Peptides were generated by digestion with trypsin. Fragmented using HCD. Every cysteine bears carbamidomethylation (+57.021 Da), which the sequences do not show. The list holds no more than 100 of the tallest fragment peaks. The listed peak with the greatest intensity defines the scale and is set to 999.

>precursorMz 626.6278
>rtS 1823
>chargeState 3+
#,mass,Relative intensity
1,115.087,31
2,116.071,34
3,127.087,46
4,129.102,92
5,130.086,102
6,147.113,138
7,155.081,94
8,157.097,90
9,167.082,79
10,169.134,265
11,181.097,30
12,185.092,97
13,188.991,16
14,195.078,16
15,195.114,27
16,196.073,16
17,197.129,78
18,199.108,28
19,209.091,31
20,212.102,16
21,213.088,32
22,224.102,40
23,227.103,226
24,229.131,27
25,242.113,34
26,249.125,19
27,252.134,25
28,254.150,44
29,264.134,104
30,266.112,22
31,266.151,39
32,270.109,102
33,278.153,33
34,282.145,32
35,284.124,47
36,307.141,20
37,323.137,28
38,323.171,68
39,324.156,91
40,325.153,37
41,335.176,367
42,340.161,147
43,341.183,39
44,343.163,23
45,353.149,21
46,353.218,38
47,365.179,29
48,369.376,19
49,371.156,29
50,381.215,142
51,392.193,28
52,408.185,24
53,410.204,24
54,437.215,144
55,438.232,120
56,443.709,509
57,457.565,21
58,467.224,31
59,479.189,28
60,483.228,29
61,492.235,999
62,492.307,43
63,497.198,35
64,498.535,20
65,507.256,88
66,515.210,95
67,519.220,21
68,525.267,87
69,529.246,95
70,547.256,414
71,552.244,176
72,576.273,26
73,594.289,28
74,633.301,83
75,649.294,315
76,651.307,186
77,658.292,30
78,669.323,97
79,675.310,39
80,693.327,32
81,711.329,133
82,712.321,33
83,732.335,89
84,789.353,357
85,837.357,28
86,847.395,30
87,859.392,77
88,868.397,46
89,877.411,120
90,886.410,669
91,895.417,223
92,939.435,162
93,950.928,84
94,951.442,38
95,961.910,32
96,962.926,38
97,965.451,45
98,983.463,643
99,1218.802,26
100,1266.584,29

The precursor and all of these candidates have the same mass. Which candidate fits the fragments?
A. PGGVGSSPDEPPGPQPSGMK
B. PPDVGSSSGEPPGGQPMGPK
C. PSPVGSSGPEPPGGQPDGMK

Choice C (PSPVGSSGPEPPGGQPDGMK). In terms of matched b and y ions, the counts are 7 for A, 3 for B and 20 for C.

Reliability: 0.99
Matched peaks:
internal GP-CO: 127.09
y1-H2O: 129.10
y1-NH3: 130.09
y1: 147.11
internal GP: 155.08
a2: 157.10
b2-H2O: 167.08
internal PV-CO: 169.13
b2: 185.09
internal PP: 195.11
internal PV: 197.13
internal PE-CO: 199.11
internal PE-H2O: 209.09
internal PGG: 212.10
internal PD: 213.09
internal SGP-H2O: 224.10
internal PE: 227.10
internal SGP: 242.11
internal PPG: 252.13
a3: 254.15
b3-H2O: 264.13
internal GPE-H2O: 266.11
internal PDG: 270.11
y2: 278.15
b3: 282.15
internal GPE: 284.12
internal PEP: 324.16
y3: 335.18
internal PGGQ: 340.16
internal SPVG: 341.18
a4: 353.22
internal SGPE: 371.16
b4: 381.22
internal PPGGQ: 437.22
b5: 438.23
y9(2+): 443.71
y10-H2O(2+): 483.23
y10(2+): 492.24
b6-H2O: 507.26
b6: 525.27
y5-H2O: 529.25
y5: 547.26
internal PGGQPD: 552.24
b7-H2O: 594.29
b8-H2O: 651.31
y6-NH3: 658.29
b8: 669.32
y6: 675.31
y7: 732.34
y8: 789.35
y18(2+): 847.40
y9-H2O: 868.40
b10-H2O: 877.41
y9: 886.41
b10: 895.42
prec(2+): 939.44
y10-H2O: 965.45
y10: 983.46
y13: 1266.58